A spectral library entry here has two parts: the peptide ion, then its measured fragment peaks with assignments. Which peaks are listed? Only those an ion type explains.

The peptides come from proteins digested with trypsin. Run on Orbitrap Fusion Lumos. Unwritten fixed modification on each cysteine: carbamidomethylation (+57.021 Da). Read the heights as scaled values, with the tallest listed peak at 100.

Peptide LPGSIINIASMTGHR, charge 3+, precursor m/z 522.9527
175.12 21 y1+
200.14 11 IN-CO internal
201.12 8 SI internal
228.13 11 IN internal
355.20 13 b4+
369.20 14 y3+
468.28 16 b5+
470.25 26 y4+
581.36 8 b6+
582.32 21 PGSIIN internal
688.32 100 y6+
695.41 45 b7+
759.35 67 y7+
808.50 9 b8+
872.44 8 y8+
986.48 16 y9+
Conf.: 0.99

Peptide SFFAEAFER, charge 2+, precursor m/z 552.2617
120.08 48 immonium F
175.12 21 y1+
191.12 7 FA-CO internal
207.11 86 a2+
219.11 6 FA internal
235.11 26 b2+
451.23 7 y3+
522.27 26 y4+
651.31 40 y5+
722.35 72 y6+
869.42 100 y7+
Conf.: 0.99

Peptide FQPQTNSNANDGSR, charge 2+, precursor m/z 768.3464
175.12 20 y1+
198.12 8 QP-CO internal
226.12 29 QP internal
259.11 13 b2-NH3+
276.13 7 b2+
319.17 46 y3+
548.24 10 y5+
619.27 10 y6+
820.35 20 y8+
934.39 30 y9+
1035.44 69 y10+
1163.50 12 y11+
1260.54 100 y12+
Conf.: 0.99

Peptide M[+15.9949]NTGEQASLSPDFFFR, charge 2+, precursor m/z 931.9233
175.12 17 y1+
198.09 11 b2-CH4SO+
213.09 7 PD internal
245.06 11 b2-NH3+
262.09 33 b2+
295.14 6 FF internal
305.16 10 y2-NH3+
322.19 8 y2+
360.16 15 PDF internal
363.13 11 b3+
469.25 13 y3+
616.32 95 y4+
811.38 16 y6-NH3+
828.40 67 y6+
898.41 8 y7-NH3+
915.43 72 y7+
1028.52 37 y8+
1115.55 100 y9+
1186.59 84 y10+
1297.62 28 y11-NH3+
1314.64 48 y11+
1443.69 17 y12+
1482.70 7 y13-H2O+
1500.71 55 y13+
1601.76 20 y14+
Conf.: 0.99

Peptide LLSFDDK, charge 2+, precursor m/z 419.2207
120.08 90 immonium F
129.10 77 y1-H2O+
130.09 39 y1-NH3+
147.11 69 y1+
173.13 19 LS-CO internal
199.18 86 a2+
201.12 17 LS internal
207.11 43 SF-CO internal
227.18 11 b2+
235.11 20 SF internal
262.14 76 y2+
350.13 13 SFD internal
377.17 41 y3+
524.23 17 y4+
611.27 100 y5+
724.35 36 y6+
Conf.: 0.99